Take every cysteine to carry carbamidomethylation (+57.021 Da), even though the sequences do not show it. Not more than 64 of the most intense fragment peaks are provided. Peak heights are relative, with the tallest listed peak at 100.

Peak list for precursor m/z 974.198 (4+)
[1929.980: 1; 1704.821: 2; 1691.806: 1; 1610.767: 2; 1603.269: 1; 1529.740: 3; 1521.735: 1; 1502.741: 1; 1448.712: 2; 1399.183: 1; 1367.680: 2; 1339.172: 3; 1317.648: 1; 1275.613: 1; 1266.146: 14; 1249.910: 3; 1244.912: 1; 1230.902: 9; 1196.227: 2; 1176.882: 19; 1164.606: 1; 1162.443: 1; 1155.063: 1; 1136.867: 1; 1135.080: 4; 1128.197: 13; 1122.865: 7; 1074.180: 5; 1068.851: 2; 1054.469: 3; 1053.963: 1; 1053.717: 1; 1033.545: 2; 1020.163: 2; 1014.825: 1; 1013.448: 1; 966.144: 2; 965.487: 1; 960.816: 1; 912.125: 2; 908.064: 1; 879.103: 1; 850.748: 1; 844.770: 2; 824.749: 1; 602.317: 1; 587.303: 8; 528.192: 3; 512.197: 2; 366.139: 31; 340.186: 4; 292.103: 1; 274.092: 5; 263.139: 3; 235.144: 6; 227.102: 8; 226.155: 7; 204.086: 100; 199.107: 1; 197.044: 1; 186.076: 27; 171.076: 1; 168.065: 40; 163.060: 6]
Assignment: VYPELPKPSISSNNSKPVEDK carrying about 1566 Da of N-glycan of unsettled composition
Certainty: probable, 90%
Other possibilities: none close
Observed mass: 3892.763 Da
Marked peaks: 587.30 [y5] | 1033.55 [y19^2] | 263.14 [b2] | 602.32 [b5] | 235.14 [a2] | 168.07 [oxonium HexNAc-2H2O] | 186.08 [oxonium HexNAc-H2O] | 204.09 [oxonium HexNAc] | 366.14 [oxonium HexHexNAc] | 512.20 [oxonium HexHexNAcFuc] | 528.19 [oxonium Hex2HexNAc] | 912.13 [Y2^3] | 960.82 [Y2+Fuc^3] | 966.14 [Y3^3] | 1020.16 [Y4^3] | 1074.18 [Y5^3] | 1164.61 [Y0^2] | 1266.15 [Y1^2] | 1339.17 [Y1+Fuc^2] | 1367.68 [Y2^2] | 1448.71 [Y3^2] | 1529.74 [Y4^2] | 1610.77 [Y5^2] | 199.11 [PE-CO internal] | 226.16 [PK internal] | 227.10 [PE internal] | 340.19 [PEL internal]

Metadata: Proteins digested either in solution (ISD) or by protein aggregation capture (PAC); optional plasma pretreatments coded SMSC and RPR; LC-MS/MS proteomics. The proteins had been digested by trypsin. Dissociation method: HCD.